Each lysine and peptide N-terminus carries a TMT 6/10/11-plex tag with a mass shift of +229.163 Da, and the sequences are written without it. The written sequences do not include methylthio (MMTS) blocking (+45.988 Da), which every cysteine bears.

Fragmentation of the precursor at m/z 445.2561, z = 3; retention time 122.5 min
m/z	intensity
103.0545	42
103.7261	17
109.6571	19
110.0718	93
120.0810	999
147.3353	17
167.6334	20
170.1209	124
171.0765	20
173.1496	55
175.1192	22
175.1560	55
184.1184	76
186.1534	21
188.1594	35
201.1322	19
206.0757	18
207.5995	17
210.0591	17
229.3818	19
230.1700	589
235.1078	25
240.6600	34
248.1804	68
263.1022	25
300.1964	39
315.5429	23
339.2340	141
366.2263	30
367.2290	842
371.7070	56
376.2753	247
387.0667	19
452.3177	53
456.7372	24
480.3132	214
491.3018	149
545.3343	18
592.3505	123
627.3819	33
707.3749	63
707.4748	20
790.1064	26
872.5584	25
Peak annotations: imm. F at 120.0810, b1 at 367.2290, tag ion at 230.1700, y1 at 376.2753, b2 at 480.3132, y2 at 491.3018, a1 at 339.2340, y3 at 592.3505, imm. H at 110.0718, b1++ at 184.1184, y4 at 707.3749, b4++ at 371.7070, a2 at 452.3177, b2++ at 240.6600, b3 at 627.3819, int. FD at 263.1022, int. FD-CO at 235.1078
Top hit: HLFDTDK 99%
PTMs: only the fixed ones
Elemental formula: C55[13C]8H98N12[15N]2O17
Explained intensity: 82%
Taxon: Oryctolagus cuniculus
Measured neutral mass: 1332.746 Da

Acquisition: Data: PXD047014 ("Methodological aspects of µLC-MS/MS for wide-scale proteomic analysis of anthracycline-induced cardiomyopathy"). Organism of origin: Oryctolagus cuniculus. Conditions of this sample: strain: New Zealand White; material: left ventricular myocardium; tmt channels: daunorubicin-treated and saline control, 3 animals each. Peptides were generated by digestion with trypsin. The instrument in this experiment was Q Exactive; ions were fragmented by HCD.